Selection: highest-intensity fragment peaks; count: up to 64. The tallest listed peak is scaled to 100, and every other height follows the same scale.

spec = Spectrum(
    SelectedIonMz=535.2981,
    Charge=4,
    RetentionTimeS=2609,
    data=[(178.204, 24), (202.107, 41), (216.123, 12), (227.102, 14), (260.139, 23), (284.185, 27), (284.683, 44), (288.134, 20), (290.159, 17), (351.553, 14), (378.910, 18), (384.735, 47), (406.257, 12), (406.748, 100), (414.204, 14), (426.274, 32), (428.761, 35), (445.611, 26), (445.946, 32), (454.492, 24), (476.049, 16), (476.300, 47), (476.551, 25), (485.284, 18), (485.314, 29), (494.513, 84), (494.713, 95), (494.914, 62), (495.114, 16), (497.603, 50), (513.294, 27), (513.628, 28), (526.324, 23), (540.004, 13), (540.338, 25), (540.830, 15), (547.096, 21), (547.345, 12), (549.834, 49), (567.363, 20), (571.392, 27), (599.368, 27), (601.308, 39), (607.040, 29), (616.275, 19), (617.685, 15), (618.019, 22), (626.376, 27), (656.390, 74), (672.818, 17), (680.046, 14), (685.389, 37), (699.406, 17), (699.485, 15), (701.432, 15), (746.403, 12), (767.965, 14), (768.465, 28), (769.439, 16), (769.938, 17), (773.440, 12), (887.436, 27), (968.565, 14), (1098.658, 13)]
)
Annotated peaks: 571.39 y5, 699.49 y6 +K, 485.31 y9(2+) +AAQ, 1098.66 y10 +E, 549.83 y10(2+), 599.37 y11(2+) +V, 656.39 y12(2+) +N, 769.44 y14(2+) +PE, 513.29 y14(3+), 617.69 y17(3+) +KGQ, 288.13 b2 +TW, 601.31 b5 +KGQ, 414.20 b7(2+) +PE, 540.83 y10-H2O(2+), 260.14 a2, 513.63 y14(3+) isotope, 618.02 y17(3+) isotope, 769.94 y14(2+) isotope
Proposed peptide: TWKGQPENVEAAQKALLVR, highly likely
Precursor error: -0.5 ppm
Share of listed intensity explained: 26%
Backbone bonds with an ion: 8 of 18
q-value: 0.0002
From protein: Fructose-bisphosphate aldolase (PHYPA_023284, A0A2K1J1I1)
Location: 343-361
Species: Physcomitrium patens
Observed mass: 2137.163 Da

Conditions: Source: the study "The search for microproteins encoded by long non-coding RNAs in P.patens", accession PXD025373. Species sampled: Physcomitrium patens. Endogenous peptide extraction as described previously; LC-MS/MS on a Q Exactive HF. Recorded for this sample: material: gametophore; extract: endogenous peptides. No protease digestion was performed before the peptides were measured. Peptides were fragmented with HCD and the spectra were recorded on Q Exactive HF.